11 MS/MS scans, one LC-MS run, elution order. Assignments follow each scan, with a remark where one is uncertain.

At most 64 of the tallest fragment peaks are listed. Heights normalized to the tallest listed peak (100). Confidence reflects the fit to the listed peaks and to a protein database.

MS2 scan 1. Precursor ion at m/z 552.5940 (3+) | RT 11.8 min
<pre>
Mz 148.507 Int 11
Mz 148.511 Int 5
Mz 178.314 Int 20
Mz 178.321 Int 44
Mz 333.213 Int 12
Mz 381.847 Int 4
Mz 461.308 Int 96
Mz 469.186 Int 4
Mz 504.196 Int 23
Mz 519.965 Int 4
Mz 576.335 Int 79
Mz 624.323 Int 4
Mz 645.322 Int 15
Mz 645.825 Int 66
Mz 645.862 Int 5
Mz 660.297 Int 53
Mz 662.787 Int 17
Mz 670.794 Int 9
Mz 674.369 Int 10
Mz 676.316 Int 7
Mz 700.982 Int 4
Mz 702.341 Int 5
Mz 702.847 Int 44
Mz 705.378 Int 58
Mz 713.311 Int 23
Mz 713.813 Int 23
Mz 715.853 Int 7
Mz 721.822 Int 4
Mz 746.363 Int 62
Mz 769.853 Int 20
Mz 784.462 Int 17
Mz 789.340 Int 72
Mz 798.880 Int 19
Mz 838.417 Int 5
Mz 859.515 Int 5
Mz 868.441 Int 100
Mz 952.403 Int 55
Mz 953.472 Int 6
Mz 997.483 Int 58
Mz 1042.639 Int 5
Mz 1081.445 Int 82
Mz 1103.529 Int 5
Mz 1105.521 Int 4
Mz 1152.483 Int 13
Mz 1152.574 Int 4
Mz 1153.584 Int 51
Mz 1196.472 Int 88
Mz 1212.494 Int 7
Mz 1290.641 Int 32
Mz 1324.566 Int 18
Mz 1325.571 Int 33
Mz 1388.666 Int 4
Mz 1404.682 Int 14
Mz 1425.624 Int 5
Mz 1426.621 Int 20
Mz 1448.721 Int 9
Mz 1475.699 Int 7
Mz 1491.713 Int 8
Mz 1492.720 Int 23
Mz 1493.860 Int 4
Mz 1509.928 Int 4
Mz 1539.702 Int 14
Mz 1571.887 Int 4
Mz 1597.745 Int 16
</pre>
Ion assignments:
333.213,c_3
461.308,c_4
504.196,z_4
576.335,c_5
645.825,c_10++
660.297,z_5
662.787,z_10++
670.794,y_10++
676.316,y_5
702.847,c_11++
705.378,c_6
713.311,z_11++
713.813,z_11++ isotope
746.363,c_12++
769.853,z_12++
789.340,z_6
868.441,c_7
952.403,z_7
997.483,c_8
1081.445,z_8
1152.574,c_9-H
1153.584,c_9
1196.472,z_9
1212.494,y_9
1290.641,c_10
1324.566,z_10
1325.571,z_10+H
1404.682,c_11
1425.624,z_11
1426.621,z_11+H
1491.713,c_12
1539.702,z_12+H
Assignment: TLTKDEYERHNSY
Certainty: 99%
Precursor mass error: +0.9 ppm

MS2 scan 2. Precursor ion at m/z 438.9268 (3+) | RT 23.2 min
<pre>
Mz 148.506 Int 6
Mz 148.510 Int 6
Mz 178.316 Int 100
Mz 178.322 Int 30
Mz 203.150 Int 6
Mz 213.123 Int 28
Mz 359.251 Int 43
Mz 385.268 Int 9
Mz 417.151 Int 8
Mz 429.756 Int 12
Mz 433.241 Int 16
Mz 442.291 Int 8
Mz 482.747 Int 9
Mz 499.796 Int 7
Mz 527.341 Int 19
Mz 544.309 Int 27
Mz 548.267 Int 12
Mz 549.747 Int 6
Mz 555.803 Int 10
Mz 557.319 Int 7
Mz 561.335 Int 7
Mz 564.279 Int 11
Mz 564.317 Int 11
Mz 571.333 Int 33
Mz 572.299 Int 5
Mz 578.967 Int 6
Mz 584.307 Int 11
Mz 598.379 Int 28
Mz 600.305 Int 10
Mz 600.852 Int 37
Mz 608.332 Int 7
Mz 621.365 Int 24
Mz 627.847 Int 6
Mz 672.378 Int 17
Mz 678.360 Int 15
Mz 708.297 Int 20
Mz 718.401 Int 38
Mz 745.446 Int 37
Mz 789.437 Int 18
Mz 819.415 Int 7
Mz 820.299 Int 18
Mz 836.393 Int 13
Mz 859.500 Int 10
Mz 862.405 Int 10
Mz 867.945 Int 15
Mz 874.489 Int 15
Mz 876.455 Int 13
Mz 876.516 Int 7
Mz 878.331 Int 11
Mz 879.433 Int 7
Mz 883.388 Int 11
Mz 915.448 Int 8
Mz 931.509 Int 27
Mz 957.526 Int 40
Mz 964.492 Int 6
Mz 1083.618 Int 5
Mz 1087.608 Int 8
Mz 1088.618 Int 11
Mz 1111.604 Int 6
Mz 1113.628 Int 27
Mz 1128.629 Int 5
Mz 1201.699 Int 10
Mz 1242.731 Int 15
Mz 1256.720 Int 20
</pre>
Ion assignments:
203.150,c_2
359.251,c_3
385.268,z_3
442.291,z_4
527.341,c_5
544.309,c_10++
557.319,z_10++
571.333,z_5
598.379,c_6
600.852,c_11++
621.365,z_11++
718.401,z_6
745.446,c_7
789.437,z_7
874.489,c_8
931.509,c_9
957.526,z_9
1087.608,c_10
1088.618,c_10 isotope
1113.628,z_10
1242.731,z_11+H
Assignment: GKRAPAFEGRIL
Certainty: 99%
Precursor mass error: +1.3 ppm
Protein match: Polymeric immunoglobulin receptor (PIGR, P01833)

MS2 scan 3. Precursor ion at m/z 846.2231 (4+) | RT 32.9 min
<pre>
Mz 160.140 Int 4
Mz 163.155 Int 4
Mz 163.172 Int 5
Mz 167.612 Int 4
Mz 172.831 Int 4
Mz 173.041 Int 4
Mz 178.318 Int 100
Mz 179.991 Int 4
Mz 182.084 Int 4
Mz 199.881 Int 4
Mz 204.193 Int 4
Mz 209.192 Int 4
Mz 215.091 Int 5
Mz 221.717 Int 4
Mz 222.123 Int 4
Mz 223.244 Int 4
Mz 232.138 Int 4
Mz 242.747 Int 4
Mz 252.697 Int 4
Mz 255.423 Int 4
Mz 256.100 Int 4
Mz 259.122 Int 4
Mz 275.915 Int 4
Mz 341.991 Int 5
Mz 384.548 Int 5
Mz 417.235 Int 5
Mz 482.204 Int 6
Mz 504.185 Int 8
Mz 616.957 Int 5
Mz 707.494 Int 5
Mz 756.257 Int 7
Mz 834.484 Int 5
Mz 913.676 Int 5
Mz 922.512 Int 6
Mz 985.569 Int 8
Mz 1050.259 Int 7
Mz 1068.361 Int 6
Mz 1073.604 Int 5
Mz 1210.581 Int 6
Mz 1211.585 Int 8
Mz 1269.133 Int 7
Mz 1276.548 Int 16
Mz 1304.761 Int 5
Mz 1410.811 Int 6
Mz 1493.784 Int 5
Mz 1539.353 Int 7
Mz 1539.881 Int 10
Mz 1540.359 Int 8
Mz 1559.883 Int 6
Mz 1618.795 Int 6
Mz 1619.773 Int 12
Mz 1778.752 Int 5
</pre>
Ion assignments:
182.084,y_1
417.235,b_3
834.484,c_15++
922.512,z_16++
1304.761,c_24++
1410.811,c_13
1539.353,z_28++
1539.881,c_14
1559.883,c_28++
Assignment: KC[Carbamidomethyl]KVSNKGLPAPIEKTISKTKGQPREPQVY
Certainty: 90%
Precursor mass error: +0.9 ppm
Protein match: Immunoglobulin heavy constant gamma 2 (IGHG2, P01859)

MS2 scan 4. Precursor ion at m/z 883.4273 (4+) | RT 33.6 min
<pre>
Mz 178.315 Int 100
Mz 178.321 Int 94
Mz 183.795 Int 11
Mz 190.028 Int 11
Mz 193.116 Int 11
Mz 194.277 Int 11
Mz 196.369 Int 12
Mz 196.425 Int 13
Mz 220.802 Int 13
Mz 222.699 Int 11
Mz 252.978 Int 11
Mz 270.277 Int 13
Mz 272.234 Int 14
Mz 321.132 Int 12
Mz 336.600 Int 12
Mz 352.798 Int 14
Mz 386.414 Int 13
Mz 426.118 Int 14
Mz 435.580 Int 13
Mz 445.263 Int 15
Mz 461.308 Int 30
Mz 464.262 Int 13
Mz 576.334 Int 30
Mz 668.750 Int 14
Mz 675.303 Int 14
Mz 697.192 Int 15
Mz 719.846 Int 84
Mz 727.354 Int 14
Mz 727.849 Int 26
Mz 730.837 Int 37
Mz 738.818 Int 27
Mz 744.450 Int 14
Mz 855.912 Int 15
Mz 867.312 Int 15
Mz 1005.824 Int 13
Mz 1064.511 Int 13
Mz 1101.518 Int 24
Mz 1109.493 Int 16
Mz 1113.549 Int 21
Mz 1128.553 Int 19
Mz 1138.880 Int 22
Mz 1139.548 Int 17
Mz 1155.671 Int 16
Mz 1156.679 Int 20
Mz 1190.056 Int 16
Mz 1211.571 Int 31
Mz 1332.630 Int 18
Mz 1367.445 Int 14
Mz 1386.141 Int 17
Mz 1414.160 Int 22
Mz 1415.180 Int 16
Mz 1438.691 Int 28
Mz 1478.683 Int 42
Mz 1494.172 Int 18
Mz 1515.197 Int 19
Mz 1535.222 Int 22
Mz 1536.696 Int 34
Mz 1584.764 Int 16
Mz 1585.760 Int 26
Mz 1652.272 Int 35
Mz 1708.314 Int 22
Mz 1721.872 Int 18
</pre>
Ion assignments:
461.308,c_4
464.262,z_4
576.334,c_5
1064.511,z_19++
1190.056,z_21++
1332.630,z_23++
1386.141,c_23++
1414.160,z_24++
1478.683,z_25++
Assignment: TLTKDEYERHNSYTC[Carbamidomethyl]EATHKTSTSPIVKSF
Certainty: 90%
Precursor mass error: +0.5 ppm

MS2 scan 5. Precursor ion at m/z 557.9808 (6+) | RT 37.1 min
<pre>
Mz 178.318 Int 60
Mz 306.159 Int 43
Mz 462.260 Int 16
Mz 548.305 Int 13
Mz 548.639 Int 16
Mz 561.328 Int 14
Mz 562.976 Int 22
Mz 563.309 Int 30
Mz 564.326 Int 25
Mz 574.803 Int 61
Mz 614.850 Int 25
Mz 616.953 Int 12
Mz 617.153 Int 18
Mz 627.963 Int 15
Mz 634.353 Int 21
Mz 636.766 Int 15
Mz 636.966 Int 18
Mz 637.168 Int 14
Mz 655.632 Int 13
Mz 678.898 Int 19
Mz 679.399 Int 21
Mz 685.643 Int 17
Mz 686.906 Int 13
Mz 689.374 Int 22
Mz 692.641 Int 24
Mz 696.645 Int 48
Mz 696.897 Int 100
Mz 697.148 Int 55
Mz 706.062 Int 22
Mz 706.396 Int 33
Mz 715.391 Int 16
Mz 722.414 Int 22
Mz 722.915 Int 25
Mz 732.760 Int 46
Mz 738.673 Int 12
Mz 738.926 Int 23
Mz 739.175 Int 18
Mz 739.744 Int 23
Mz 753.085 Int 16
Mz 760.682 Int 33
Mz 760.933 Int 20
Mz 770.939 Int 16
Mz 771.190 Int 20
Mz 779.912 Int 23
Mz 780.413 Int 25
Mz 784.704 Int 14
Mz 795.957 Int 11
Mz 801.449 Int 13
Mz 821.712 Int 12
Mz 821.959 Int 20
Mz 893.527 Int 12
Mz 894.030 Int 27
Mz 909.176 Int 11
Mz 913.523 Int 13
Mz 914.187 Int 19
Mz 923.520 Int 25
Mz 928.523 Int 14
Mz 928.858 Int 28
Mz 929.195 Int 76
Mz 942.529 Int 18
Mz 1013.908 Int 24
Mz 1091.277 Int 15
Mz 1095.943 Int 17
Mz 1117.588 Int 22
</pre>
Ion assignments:
306.159,c_2
462.260,c_3
561.328,c_4
562.976,c_15+++
563.309,c_15+++ isotope
564.326,z_10++
574.803,c_10++
614.850,z_11++
634.353,c_17+++
678.898,z_12++
679.399,z_12++ isotope
686.906,y_12++
689.374,z_6
706.062,c_19+++
706.396,c_19+++ isotope
715.391,c_13++
722.414,z_13++
722.915,z_13++ isotope
732.760,z_20+++
739.744,c_20+++
779.912,c_14++
780.413,c_14++ isotope
801.449,c_22+++
893.527,z_16++
942.529,z_8
Assignment: KC[Carbamidomethyl]RVNSAAFPAPIEKTISKTKGRPKAPQVY
Certainty: 90%
Precursor mass error: +0.5 ppm

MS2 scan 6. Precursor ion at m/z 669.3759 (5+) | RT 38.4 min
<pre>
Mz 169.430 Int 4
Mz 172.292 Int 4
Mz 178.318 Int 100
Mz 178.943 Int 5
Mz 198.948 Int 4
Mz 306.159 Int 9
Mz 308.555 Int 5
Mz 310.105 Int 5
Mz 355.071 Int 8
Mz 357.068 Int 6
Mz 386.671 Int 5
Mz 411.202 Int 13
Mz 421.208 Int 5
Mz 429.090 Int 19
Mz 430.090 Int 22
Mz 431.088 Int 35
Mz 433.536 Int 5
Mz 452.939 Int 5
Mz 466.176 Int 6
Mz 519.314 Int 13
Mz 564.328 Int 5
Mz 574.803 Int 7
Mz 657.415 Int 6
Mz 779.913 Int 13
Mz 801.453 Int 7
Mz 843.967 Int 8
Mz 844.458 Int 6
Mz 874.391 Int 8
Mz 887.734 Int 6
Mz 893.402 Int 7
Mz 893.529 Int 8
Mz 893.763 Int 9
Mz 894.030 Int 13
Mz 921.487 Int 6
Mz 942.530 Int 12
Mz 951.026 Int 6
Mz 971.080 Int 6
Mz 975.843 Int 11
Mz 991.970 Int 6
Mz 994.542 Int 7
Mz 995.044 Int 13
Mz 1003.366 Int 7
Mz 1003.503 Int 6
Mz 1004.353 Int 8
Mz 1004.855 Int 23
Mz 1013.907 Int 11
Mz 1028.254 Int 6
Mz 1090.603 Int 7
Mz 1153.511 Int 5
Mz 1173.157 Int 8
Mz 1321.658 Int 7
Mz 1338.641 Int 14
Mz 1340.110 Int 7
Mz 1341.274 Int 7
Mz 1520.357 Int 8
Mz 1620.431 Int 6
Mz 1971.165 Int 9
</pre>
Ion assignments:
306.159,c_2
452.939,z_12+++
564.328,z_10++
574.803,c_10++
779.913,c_14++
801.453,c_22+++
843.967,c_15++
893.529,z_16++
894.030,z_16++ isotope
942.530,z_8
951.026,c_17++
994.542,c_18++
995.044,c_18++ isotope
1173.157,c_21++
Assignment: KC[Carbamidomethyl]RVNSAAFPAPIEKTISKTKGRPKAPQVY
Certainty: 90%
Precursor mass error: +1.1 ppm

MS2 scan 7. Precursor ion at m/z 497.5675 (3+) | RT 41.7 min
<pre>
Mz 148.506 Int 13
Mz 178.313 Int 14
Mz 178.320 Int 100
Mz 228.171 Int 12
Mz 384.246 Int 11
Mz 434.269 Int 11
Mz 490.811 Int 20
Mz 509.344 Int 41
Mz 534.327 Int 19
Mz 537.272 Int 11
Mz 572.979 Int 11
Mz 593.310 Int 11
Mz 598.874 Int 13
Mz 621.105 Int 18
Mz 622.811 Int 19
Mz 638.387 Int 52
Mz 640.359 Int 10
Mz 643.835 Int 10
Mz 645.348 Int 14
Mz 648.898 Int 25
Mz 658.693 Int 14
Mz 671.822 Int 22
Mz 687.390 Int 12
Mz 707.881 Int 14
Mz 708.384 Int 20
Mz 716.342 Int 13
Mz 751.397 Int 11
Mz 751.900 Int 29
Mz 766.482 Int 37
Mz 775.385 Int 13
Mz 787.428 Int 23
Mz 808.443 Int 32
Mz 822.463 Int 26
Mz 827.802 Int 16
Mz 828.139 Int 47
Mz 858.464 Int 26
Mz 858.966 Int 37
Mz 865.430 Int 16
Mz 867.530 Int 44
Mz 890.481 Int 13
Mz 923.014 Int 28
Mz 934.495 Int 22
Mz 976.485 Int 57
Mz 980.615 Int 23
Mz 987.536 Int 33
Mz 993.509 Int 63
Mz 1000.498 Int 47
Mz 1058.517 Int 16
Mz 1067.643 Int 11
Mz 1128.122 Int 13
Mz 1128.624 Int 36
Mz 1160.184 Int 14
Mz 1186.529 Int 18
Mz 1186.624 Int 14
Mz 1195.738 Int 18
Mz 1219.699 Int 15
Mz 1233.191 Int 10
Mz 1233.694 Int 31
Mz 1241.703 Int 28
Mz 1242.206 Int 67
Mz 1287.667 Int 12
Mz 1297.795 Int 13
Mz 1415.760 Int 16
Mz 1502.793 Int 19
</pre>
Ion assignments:
622.811,z_11++
645.348,z_5
671.822,c_12++
1186.529,c_11
Assignment: DDSDRPSGIPERF
Certainty: 85%
Precursor mass error: +0.6 ppm
Protein match: Immunoglobulin lambda variable 3-21 (IGLV3-21, P80748)

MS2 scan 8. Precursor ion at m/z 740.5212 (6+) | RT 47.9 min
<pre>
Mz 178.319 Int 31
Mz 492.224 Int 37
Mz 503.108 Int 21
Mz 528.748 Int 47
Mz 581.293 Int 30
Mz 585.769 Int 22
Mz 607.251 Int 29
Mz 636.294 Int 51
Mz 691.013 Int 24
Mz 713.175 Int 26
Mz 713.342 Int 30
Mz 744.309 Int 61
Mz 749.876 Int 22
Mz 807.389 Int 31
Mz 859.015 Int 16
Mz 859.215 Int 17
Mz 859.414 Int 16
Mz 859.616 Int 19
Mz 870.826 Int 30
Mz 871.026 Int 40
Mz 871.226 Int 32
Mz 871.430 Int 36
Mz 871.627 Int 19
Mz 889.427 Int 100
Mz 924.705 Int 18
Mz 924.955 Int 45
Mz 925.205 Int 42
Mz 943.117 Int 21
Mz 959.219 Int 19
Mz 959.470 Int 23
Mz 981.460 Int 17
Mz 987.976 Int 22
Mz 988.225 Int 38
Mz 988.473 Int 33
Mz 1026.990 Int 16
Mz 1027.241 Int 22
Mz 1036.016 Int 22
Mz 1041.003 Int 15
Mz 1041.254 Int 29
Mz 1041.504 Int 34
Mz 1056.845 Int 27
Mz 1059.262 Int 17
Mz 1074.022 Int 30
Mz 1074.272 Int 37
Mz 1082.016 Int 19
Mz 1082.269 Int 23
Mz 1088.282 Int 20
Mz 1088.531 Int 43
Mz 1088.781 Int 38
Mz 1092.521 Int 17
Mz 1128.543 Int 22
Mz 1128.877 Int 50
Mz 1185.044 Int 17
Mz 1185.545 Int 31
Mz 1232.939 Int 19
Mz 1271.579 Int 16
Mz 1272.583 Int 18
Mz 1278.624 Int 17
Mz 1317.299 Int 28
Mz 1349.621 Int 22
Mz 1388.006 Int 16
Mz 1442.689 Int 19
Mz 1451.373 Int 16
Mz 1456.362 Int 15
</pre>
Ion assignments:
492.224,c_4
528.748,c_9++
581.293,c_15+++
585.769,c_10++
607.251,c_5
636.294,c_11++
691.013,c_18+++
744.309,c_6
749.876,c_13++
807.389,c_14++
871.430,c_15++
1036.016,c_18++
1056.845,z_28+++
1128.543,z_30+++
1128.877,z_30+++ isotope
1185.044,z_21++
1185.545,z_21++ isotope
1271.579,c_11
1272.583,c_11 isotope
1317.299,c_34+++
1349.621,z_24++
Assignment: TC[Carbamidomethyl]NVDHKPSNTKVDKTVERKC[Carbamidomethyl]C[Carbamidomethyl]VEC[Carbamidomethyl]PPC[Carbamidomethyl]PAPPVAGPSVF
Certainty: 90%
Precursor mass error: +0.9 ppm
Protein match: Immunoglobulin heavy constant gamma 2 (IGHG2, P01859)

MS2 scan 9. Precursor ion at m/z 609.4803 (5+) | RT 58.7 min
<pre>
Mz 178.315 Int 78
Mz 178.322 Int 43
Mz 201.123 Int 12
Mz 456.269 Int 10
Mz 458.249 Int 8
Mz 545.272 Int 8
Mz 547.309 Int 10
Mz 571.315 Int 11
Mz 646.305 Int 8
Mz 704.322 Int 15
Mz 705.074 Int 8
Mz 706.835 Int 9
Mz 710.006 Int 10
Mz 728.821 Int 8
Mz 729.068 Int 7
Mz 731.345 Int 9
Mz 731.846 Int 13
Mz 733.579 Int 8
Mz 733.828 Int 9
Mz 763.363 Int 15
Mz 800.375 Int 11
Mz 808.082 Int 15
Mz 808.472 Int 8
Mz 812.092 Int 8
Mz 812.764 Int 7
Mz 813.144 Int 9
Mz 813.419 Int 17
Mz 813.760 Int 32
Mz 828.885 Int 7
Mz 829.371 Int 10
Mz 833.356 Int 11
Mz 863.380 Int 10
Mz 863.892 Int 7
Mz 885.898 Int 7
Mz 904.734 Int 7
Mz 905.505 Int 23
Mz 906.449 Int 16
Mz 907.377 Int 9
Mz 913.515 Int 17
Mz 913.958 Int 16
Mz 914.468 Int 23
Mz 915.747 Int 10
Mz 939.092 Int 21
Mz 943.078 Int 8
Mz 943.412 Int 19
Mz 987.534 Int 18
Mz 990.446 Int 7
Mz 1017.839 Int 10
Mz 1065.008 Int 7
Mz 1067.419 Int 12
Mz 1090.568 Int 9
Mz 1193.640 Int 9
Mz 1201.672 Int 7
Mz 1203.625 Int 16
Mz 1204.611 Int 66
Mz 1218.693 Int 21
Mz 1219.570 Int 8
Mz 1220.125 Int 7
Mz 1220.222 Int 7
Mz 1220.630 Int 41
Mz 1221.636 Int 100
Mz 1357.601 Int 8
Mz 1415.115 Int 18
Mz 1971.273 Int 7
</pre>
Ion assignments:
201.123,b_2
456.269,c_8++
458.249,z_4
547.309,c_5
571.315,c_10++
704.322,y_6
731.345,c_12++
731.846,c_12++ isotope
833.356,z_21+++
885.898,c_15++
904.734,z_23+++
943.078,z_24+++
943.412,z_24+++ isotope
1067.419,z_18++
Assignment: VTDLTKVHTEC[Carbamidomethyl]C[Carbamidomethyl]HGDLLEC[Carbamidomethyl]ADDRADL
Certainty: 90%
Precursor mass error: +5.6 ppm
Protein match: Albumin (ALB, P02768)

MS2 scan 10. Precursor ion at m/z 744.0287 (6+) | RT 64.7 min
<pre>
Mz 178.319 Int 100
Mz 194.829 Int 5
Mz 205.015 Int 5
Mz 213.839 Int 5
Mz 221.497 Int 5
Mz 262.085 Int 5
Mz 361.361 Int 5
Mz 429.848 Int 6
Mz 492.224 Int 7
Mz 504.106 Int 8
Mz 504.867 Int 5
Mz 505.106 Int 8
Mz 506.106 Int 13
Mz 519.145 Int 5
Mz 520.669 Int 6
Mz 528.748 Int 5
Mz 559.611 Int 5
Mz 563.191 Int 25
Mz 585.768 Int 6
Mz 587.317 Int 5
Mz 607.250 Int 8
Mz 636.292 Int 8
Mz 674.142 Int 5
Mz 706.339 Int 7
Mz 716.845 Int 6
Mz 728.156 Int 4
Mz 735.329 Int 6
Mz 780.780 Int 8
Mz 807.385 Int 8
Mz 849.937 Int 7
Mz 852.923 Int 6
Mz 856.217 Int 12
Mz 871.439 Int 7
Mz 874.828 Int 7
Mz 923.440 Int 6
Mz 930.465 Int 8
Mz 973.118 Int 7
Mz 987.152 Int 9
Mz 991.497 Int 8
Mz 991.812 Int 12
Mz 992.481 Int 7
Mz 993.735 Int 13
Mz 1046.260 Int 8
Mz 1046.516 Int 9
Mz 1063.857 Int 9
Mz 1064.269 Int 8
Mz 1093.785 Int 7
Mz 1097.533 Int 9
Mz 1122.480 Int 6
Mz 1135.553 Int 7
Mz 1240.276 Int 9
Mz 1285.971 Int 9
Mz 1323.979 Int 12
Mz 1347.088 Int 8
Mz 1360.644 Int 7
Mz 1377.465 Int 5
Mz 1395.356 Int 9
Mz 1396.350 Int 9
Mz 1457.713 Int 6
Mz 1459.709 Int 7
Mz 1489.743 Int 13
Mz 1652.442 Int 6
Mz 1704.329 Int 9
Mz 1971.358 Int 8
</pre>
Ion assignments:
262.085,b_2
492.224,c_4
528.748,c_9++
585.768,c_10++
607.250,c_5
636.292,c_11++
807.385,c_14++
871.439,c_15++
1046.516,b_18-NH3++
1063.857,z_29+++
1097.533,z_30+++
1135.553,z_31+++
Assignment: TC[Carbamidomethyl]NVDHKPSNTKVDKRVESKYGPPC[Carbamidomethyl]PSC[Carbamidomethyl]PAPEFLGGPSVF
Certainty: 60%

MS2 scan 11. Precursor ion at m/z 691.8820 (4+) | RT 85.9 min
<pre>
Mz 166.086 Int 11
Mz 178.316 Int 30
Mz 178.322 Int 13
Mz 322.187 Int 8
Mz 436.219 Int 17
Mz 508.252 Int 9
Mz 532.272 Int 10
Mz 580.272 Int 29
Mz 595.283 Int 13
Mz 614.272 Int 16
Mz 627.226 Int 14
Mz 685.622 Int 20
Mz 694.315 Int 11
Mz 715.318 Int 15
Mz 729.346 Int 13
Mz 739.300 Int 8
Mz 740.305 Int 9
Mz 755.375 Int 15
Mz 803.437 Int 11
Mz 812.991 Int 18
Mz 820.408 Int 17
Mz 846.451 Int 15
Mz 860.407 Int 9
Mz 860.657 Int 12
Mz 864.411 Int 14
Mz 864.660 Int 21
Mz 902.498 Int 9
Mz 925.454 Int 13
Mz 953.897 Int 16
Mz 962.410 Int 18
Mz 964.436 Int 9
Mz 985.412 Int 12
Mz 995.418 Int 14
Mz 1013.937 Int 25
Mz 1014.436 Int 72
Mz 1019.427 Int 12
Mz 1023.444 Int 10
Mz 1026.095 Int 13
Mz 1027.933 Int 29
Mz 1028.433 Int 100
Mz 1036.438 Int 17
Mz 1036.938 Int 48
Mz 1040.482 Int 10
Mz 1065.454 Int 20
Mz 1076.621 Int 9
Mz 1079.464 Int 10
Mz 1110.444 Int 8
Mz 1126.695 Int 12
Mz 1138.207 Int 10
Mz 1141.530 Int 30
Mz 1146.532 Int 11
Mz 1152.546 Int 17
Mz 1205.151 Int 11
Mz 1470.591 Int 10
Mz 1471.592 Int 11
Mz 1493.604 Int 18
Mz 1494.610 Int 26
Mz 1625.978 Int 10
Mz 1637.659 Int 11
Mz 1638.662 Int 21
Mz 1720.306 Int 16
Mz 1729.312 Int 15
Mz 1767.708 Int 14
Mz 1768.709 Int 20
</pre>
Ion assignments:
614.272,c_5
715.318,c_6
803.437,c_21+++
812.991,z_14++
820.408,c_14++
846.451,c_22+++
925.454,c_8
1026.095,z_18++
1040.482,c_9
1076.621,z_19++
1126.695,z_10
1141.530,c_10
1625.978,z_14+H
Assignment: HADIC[Carbamidomethyl]TLPDTEKQIKKQTALVELL
Certainty: 90%
Precursor mass error: +5.4 ppm
Protein match: Albumin (ALB, P02769)

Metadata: The sample was sourced from Homo sapiens. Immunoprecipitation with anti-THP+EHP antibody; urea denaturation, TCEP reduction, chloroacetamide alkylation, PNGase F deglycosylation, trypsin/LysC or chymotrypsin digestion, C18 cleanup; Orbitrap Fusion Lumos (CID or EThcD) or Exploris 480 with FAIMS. Recorded for this sample: method: Orbitrap Fusion Lumos, chymotrypsin digest, EThcD. enzyme=chymotrypsin. For these spectra the fragmentation method was EThcD.